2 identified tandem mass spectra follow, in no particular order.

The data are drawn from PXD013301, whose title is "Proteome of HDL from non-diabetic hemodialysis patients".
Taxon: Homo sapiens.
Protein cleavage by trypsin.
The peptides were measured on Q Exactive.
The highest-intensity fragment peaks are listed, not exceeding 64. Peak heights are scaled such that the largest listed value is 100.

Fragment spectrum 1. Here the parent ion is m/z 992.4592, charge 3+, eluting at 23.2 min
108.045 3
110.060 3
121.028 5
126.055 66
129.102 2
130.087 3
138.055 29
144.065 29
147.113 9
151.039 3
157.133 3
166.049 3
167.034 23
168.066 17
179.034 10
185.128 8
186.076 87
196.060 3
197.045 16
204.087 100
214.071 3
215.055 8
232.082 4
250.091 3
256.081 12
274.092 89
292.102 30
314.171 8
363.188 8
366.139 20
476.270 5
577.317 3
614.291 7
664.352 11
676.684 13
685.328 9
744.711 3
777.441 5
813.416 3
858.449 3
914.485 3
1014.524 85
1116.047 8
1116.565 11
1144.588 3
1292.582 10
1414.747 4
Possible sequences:
1. LAEYHAKATEHLSTLSEK plus O-linked sugar of composition HexNAc1Hex1NeuAc2 (+947.323 Da), site not determined (probable, 90%)
Fragment annotation: y1-H2O (129.102), y1-NH3 (130.087), oxonium HexNAc fragment (138.055), oxonium HexNAc fragment (144.065), y1 (147.113), a2 (157.133), oxonium HexNAc-2H2O (168.066), b2 (185.128), oxonium HexNAc-H2O (186.076), oxonium HexNAc (204.087), oxonium NeuAc-H2O (274.092), oxonium NeuAc (292.102), b3 (314.171), y3 (363.188), oxonium HexHexNAc (366.139), y4 (476.270), y5 (577.317), b5 (614.291), y6 (664.352), Y0³⁺ (676.684), b6 (685.328), y7 (777.441), b7 (813.416), y8 (914.485), Y0²⁺ (1014.524), Y1²⁺ (1116.047), y10 (1144.588), y13 (1414.747)

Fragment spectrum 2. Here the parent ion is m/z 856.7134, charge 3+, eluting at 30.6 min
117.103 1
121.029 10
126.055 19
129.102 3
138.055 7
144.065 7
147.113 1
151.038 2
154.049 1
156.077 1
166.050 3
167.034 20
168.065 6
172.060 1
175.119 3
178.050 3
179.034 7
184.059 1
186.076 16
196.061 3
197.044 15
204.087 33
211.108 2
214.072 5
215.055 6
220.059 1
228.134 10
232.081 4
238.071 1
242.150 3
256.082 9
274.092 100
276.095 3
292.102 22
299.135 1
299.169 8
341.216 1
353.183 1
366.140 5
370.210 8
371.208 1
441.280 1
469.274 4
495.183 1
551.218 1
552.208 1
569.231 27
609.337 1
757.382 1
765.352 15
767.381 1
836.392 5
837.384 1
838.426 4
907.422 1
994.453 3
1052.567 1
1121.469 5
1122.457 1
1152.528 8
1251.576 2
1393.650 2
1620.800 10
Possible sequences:
1. VQAAVGTSAAPVPSDNH and O-linked sugar of composition HexNAc1Hex1NeuAc2 (+947.323 Da), position not fixed by the fragments (probable, 90%)
Fragment annotation: oxonium HexNAc fragment (138.055), oxonium HexNAc fragment (144.065), y1 (156.077), oxonium HexNAc-2H2O (168.065), oxonium HexNAc-H2O (186.076), oxonium HexNAc (204.087), b2-NH3 (211.108), b2 (228.134), int AAV (242.150), oxonium NeuAc-H2O (274.092), oxonium NeuAc (292.102), b3 (299.169), b4-NH3 (353.183), oxonium HexHexNAc (366.140), b4 (370.210), a5 (441.280), b5 (469.274), y5-H2O (551.218), y5-NH3 (552.208), y5 (569.231), b7-H2O (609.337), y7 (765.352), y8 (836.392), b10-H2O (838.426), y9 (907.422), y10 (994.453), b12 (1052.567), y12 (1152.528), y13 (1251.576), y15 (1393.650), Y0 (1620.800)